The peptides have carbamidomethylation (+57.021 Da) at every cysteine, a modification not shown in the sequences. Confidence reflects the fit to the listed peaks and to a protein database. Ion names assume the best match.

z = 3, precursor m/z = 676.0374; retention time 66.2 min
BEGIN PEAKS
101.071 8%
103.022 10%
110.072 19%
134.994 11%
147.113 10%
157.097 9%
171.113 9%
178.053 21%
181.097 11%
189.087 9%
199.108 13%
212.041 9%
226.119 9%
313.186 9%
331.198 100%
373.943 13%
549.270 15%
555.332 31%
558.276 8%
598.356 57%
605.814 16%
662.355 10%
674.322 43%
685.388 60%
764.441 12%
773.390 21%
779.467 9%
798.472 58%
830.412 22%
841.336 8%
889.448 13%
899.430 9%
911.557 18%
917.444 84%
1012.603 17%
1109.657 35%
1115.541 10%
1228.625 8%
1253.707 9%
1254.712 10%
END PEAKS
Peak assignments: y1 +K 147.113 | y3 +PS 331.198 | y6 +PAV 598.356 | y7 +S 685.388 | y8 +L 798.472 | y9 +L 911.557 | y10 +T 1012.603 | y11 +P 1109.657 | y11(2+) 555.332 | y13 +GS 1253.707 | b7 674.322 | b8 +V 773.390 | b9 +G 830.412 | b10 +S 917.444 | b12 +PT 1115.541 | b12(2+) 558.276 | b13 +L 1228.625 | y3-18 313.186 | y3-18(2+) 157.097 | b10-18 899.430 | b12-18(2+) 549.270 | b13-18(2+) 605.814 | b14-18(2+) 662.355 | a10 889.448 | int(AV) 171.113 | int(PT-18) 181.097 | int(TS) 189.087 | int(PT) 199.108 | imm. Q 101.071 | y13 13C 1254.712
Best hit: SRGGTSQVGSPTLLSPAVPSK
Confidence: 99%
Modified residues: none
Formula: C86H148N26O30
Calculated mass: 2025.0855 Da
From protein: Structure-specific endonuclease subunit SLX4 (SLX4, Q8IY92)
Species: Homo sapiens
Order not shown by the fragments: S1-Q7, P16-V18, P19-S20

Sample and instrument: Organism: Homo sapiens. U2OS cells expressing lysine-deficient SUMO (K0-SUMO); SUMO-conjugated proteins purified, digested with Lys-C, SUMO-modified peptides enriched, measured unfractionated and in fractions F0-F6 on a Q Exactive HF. Fragmentation | HCD.